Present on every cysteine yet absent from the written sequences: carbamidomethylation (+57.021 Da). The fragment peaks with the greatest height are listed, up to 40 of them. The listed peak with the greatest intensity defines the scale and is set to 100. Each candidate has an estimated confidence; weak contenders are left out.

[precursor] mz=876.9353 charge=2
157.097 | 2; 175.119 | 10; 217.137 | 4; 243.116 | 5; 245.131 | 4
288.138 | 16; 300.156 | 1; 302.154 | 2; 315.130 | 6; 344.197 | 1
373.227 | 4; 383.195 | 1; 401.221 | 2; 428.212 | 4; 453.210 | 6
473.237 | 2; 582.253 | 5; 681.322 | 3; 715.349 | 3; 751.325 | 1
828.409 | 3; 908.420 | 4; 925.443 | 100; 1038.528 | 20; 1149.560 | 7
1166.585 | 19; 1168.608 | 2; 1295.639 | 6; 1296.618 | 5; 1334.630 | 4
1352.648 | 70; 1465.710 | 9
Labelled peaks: 175.119 = y1; 453.210 = y3; 582.253 = y4; 681.322 = y5; 925.443 = y7; 1038.528 = y8; 1166.585 = y9; 1295.639 = y10; 1352.648 = y11; 157.097 = b2; 288.138 = b3; 401.221 = b4; 715.349 = b7; 908.420 = y7-NH3; 1149.560 = y9-NH3; 1334.630 = y11-H2O; 373.227 = a4; 217.137 = MI-CO internal; 245.131 = MI internal; 300.156 = IGE internal; 302.154 = GMI internal; 315.130 = GEQ internal; 344.197 = PFV internal; 428.212 = IGEQ internal; 473.237 = PFVE internal; 751.325 = PFVEYD internal
Proposed peptides:
- VGMIGEQIPFVEYDR - almost certain
Modifications: none; Molecular formula: C79H121N19O24S; Monoisotopic mass: 1751.8553 Da; Intensity explained: 92%; Bonds covered: 11 of 14; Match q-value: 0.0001; Source protein: Uncharacterized protein LOC113496989 (LOC113496989, A0A7E5VV68); Species: Trichoplusia ni; Observed mass: 1751.856 Da

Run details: Species listed for the study: Spodoptera frugiperda and Trichoplusia ni. Peptides were generated by digestion with trypsin. Fragments with a clear isotope pattern were recalculated as singly charged ions.